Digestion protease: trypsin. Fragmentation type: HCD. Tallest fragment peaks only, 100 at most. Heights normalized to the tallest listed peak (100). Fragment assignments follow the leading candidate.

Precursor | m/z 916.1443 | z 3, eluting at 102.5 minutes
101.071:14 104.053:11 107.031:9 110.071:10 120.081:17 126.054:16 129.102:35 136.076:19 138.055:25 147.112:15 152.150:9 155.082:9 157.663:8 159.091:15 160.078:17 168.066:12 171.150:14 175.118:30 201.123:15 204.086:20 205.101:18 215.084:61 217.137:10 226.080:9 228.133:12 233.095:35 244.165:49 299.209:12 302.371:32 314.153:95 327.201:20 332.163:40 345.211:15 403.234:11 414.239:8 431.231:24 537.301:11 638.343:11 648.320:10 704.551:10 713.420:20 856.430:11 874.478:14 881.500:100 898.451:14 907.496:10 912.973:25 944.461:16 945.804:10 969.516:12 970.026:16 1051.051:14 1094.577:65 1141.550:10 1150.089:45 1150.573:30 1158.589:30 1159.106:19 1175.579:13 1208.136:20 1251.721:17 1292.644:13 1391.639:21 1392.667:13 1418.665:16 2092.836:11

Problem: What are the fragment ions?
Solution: 147.11: y1, 244.17: y2, 345.21: y3, 713.42: y7, 881.50: y9, 1251.72: y12, 912.97: y17(2+), 969.52: y18(2+), 1051.05: y19(2+), 1094.58: y20(2+), 1158.59: y21(2+), 1208.14: y22(2+), 233.10: b2, 332.16: b3, 431.23: b4, 129.10: y1-H2O, 327.20: y3-H2O, 1150.09: y21-NH3(2+), 215.08: b2-H2O, 314.15: b3-H2O, 205.10: a2, 403.23: a4, 201.12: internal-TV, 228.13: internal-VQ, 414.24: internal-VVQS, 537.30: internal-PAPSAL, 101.07: immonium Q, 104.05: immonium M, 110.07: immonium H, 136.08: immonium Y, 970.03: y18(2+) 13C, 1150.57: y21-NH3(2+) 13C, 1159.11: y21(2+) 13C

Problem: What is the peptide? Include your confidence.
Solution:
  MTVVQSYLGDTHYKEIPAPSALTPK	confident

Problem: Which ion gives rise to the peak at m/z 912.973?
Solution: mz=912.973; ion=y17(2+); description=the last 17 residues (GDTHYKEIPAPSALTPK), charge 2+